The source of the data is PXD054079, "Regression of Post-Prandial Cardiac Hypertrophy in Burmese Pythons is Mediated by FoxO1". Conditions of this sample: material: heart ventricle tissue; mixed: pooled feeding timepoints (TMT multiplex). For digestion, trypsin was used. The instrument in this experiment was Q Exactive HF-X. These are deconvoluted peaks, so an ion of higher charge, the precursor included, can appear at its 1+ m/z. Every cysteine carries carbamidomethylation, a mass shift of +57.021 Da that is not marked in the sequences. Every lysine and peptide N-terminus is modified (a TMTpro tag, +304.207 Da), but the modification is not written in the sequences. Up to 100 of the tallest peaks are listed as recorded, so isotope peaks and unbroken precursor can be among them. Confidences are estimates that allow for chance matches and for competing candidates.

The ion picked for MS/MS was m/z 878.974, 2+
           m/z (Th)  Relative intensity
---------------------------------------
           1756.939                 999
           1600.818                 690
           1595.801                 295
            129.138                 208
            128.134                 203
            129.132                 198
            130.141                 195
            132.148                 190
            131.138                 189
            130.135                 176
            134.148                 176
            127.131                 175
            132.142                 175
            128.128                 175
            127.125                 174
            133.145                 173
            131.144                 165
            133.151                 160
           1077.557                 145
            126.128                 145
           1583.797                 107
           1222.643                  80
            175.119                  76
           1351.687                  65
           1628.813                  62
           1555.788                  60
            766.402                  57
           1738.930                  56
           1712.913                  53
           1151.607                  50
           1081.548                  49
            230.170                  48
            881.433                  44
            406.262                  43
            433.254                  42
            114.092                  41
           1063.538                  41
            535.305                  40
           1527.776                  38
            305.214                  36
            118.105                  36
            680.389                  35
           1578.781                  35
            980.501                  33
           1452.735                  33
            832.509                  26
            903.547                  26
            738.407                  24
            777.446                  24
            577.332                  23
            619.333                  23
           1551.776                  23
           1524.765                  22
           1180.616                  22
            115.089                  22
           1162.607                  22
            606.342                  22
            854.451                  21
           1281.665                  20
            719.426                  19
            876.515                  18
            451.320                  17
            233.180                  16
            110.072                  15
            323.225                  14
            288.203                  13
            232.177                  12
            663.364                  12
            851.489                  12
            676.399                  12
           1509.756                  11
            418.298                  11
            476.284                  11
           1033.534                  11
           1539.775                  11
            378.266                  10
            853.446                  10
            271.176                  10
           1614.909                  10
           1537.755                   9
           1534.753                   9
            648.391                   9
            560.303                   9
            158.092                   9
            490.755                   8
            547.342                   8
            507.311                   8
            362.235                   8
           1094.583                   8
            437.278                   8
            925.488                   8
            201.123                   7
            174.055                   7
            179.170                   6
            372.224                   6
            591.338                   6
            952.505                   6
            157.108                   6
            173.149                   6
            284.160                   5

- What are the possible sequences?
  TEAGW[Dioxidation]VTVTSTLR
Match confidence: 90%

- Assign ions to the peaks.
  126.128 → tag reporter
127.125 → tag reporter
127.131 → tag reporter
128.128 → tag reporter
128.134 → tag reporter
129.132 → tag reporter
129.138 → tag reporter
130.135 → tag reporter
130.141 → tag reporter
131.138 → tag reporter
131.144 → tag reporter
132.142 → tag reporter
132.148 → tag reporter
133.145 → tag reporter
133.151 → tag reporter
134.148 → tag reporter
157.108 → y1-H2O+
158.092 → y1-NH3+
175.119 → y1+
271.176 → y2-NH3+
288.203 → y2+
305.214 → whole tag
372.224 → y3-NH3+
378.266 → a1+
406.262 → b1+
476.284 → y4+
507.311 → a2+
535.305 → b2+
560.303 → y5-NH3+
577.332 → y5+
606.342 → b3+
663.364 → b4+
676.399 → y6+
777.446 → y7+
876.515 → y8+
881.433 → b5+
952.505 → a6+
980.501 → b6+
1063.538 → b7-H2O+
1077.557 → y9-NH3+
1081.548 → b7+
1094.583 → y9+
1151.607 → y10+
1162.607 → b8-H2O+
1180.616 → b8+
1222.643 → y11+
1281.665 → b9+
1351.687 → y12+
1756.939 → prec+

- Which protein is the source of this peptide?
  Titin (TTN, A0A9F5I8Y1), residues 14142 to 14154.

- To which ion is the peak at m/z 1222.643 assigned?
  Peak m/z 1222.643 -> y11+: the last 11 residues (AGWVTVTSTLR), charge 1+.

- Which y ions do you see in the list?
  y1, y2, y4, y5, y6, y7, y8, y9, y10, y11 and y12.